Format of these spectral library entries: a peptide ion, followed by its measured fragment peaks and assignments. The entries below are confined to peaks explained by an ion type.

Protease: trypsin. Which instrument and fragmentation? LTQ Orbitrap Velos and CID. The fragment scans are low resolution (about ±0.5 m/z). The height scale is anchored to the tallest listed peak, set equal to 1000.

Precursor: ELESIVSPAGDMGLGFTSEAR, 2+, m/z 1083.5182
441.3   38 [b4-H2O]
554.3   112 [b5-H2O]
563.3   66 [y5]
653.4   165 [b6-H2O]
671.4   124 [b6]
672.5   46 [b6 13C]
710.5   66 [y6]
711.5   33 [y6 13C]
740.4   63 [b7-H2O]
748.7   102 [y15^2]
758.4   60 [b7]
767.4   192 [y7]
768.5   73 [y7 13C]
880.5   34 [y8]
898.2   121 [y18^2]
908.5   43 [b9-H2O]
937.5   173 [y9]
938.5   59 [y9 13C]
962.5   35 [y19^2]
1010.1   40 [y20-H2O^2]
1068.6   169 [y10]
1069.6   50 [y10 13C]
1183.6   49 [y11]
1229.6   95 [b12]
1230.6   50 [b12 13C]
1240.7   180 [y12]
1241.7   85 [y12 13C]
1399.6   80 [b14]
1400.8   62 [b14 13C]
1408.7   891 [y14]
1409.7   674 [y14 13C]
1456.8   37 [b15]
1478.7   43 [y15-NH3]
1495.8   1000 [y15]
1496.7   812 [y15 13C]
1594.8   293 [y16]
1595.8   262 [y16 13C]
Confidence: almost certain, 99%